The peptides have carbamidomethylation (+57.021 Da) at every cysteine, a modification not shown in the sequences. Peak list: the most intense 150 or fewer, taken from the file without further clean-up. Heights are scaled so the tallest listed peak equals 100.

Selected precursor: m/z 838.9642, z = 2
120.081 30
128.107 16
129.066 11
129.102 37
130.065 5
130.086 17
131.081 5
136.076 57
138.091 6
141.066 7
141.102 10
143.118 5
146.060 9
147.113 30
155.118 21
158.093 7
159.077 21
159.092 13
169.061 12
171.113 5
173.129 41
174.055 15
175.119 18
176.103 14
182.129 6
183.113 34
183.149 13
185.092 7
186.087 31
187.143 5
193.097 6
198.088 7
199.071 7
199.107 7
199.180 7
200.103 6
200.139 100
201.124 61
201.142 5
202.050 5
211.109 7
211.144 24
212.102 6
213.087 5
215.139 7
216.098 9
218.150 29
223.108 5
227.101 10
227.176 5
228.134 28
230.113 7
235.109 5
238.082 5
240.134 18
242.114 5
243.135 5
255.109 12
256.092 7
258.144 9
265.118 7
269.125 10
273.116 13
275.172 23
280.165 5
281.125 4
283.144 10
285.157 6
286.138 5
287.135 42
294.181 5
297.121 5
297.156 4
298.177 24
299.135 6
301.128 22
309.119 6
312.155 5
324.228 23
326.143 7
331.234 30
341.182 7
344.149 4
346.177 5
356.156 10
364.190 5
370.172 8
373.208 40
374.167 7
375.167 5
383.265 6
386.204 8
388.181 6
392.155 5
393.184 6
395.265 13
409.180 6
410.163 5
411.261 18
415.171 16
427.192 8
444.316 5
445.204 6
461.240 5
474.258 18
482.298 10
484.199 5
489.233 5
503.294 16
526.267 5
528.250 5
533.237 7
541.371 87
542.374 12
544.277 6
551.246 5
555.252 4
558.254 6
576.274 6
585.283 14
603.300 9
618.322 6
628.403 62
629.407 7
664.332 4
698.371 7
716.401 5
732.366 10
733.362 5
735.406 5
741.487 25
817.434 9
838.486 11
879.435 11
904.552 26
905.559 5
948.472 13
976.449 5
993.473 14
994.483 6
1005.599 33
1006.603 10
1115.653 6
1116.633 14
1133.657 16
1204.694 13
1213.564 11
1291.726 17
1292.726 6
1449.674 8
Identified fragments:
147.11,y1 +K
218.15,y2 +A
331.23,y3 +L
444.32,y4 +L
541.37,y5 +P
628.40,y6 +S
741.49,y7 +I
904.55,y8 +Y
1005.60,y9 +T
1133.66,y10 +Q
1204.69,y11 +A
1291.73,y12 +S
201.12,b2 +VT
258.14,b3 +G
386.20,b4 +Q
544.28,b6 +SA
129.10,y1-H2O
130.09,y1-NH3
200.14,y2-H2O
1115.65,y10-H2O
1116.63,y10-NH3
183.11,b2-H2O
240.13,b3-H2O
526.27,b6-H2O
173.13,a2
269.13,int. TGQ-H2O
280.17,int. ISP-H2O
287.14,int. TGQ
298.18,int. ISP
324.23,int. PLL
346.18,int. YIS-H2O
364.19,int. YIS
374.17,int. TGQS
388.18,int. SAQT
395.27,int. PLLA
411.26,int. ISPL
461.24,int. YISP
136.08,imm Y
201.14,y2-H2O M+1
542.37,y5 M+1
629.41,y6 M+1
905.56,y8 M+1
1006.60,y9 M+1
1292.73,y12 M+1
Best hit: VTGQSAQTYISPLLAK
Match confidence: very high, 99%
Modified residues: none
Elemental formula: C75H125N19O24
Calculated mass: 1675.9145 Da
Mass error: -0.4 ppm
Matched intensity: 50%
Protein's organism: Treponema denticola
Measured neutral mass: 1675.914 Da
Stretches of unproven order: V1-T2

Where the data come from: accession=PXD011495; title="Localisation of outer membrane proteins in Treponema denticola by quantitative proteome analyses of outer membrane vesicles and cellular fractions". Organism(s): Treponema denticola ATCC 35405. Proteins were digested with trypsin. The experiment used Q Exactive as its mass spectrometer.